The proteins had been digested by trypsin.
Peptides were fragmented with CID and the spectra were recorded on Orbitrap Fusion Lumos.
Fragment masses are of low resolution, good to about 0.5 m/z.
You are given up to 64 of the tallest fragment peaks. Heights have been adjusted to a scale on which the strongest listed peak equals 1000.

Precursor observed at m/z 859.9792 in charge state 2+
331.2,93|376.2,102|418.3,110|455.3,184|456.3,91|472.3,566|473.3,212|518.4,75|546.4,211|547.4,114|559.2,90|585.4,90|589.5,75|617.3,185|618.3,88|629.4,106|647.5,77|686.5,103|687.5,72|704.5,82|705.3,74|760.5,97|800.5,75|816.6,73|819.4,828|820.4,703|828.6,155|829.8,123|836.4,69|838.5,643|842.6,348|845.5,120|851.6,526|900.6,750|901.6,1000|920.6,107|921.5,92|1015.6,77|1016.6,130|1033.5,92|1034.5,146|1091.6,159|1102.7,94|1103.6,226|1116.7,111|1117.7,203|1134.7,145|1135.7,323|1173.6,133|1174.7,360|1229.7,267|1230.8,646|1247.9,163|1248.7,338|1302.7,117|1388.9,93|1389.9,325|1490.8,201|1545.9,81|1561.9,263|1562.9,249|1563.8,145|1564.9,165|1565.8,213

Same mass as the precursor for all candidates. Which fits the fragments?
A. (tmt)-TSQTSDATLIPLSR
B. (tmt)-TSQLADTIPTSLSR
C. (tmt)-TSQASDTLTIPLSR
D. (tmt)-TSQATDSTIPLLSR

Option: C; peptide: (tmt)-TSQASDTLTIPLSR. Matches (b and y ions) = 11 for A, 6 for B, 18 for C and 10 for D.

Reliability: 0.99
Ion assignments:
m/z 331.2: b1
m/z 418.3: b2
m/z 455.3: y4-17
m/z 472.3: y4
m/z 473.3: y4 13C
m/z 518.4: a3
m/z 546.4: b3
m/z 585.4: y5
m/z 589.5: a4
m/z 617.3: b4
m/z 618.3: b4 13C
m/z 686.5: y6
m/z 704.5: b5
m/z 819.4: b6
m/z 900.6: y8
m/z 920.6: b7
m/z 1033.5: b8
m/z 1102.7: y10
m/z 1117.7: b9-17
m/z 1134.7: b9
m/z 1173.6: y11
m/z 1229.7: b10-18